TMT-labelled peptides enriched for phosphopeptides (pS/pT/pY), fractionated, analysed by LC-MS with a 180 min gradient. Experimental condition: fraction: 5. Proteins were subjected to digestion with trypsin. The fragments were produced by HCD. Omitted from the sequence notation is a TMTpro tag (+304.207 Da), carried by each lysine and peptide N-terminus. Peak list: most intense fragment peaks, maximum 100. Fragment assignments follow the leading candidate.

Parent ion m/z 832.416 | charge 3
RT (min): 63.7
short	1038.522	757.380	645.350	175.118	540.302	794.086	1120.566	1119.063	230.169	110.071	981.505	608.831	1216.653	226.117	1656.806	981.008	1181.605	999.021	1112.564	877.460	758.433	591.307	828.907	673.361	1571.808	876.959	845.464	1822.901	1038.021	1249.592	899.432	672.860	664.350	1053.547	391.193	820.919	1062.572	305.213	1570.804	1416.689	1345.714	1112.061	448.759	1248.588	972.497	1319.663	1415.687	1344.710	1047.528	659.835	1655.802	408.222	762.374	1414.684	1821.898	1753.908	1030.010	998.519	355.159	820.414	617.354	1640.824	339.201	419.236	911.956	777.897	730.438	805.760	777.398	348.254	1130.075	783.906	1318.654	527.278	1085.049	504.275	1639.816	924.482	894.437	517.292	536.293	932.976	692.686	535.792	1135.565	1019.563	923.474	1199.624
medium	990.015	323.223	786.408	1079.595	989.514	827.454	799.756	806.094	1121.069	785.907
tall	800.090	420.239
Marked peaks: no assignments
Best candidate: no confident match
Precursor neutral mass: 2494.226 Da